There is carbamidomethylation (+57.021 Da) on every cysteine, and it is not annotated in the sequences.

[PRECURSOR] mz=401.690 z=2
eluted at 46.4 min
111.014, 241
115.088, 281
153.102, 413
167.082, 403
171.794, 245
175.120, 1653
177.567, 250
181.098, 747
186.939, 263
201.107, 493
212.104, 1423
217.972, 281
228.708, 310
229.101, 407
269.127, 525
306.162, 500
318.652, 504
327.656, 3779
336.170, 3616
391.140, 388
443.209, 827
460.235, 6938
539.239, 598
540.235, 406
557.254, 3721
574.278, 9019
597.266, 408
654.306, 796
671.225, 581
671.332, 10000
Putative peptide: MPNGPMR
Reliability: 99%
Modified residues: none
Elemental formula: C32H55N11O9S2
Calculated monoisotopic mass: 801.3626 Da
Matched intensity: 87%
Cleavages seen: 5 of 6
Protein: Proliferation-associated protein 2G4 (PA2G4, Q9UQ80)
Residues: 326-332
Fragment matches:
ion	m/z
y1	175.120
y2	306.162
y4	460.235
y5	574.278
y6	671.332
y6 2+	336.170
b2	229.101
y4-NH3	443.209
y5-NH3	557.254
y6-NH3	654.306
y6-NH3 2+	327.656
a2	201.107
int(PN)	212.104
int(PNG)	269.127

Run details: Origin (species): Homo sapiens. For these spectra the fragmentation method was HCD.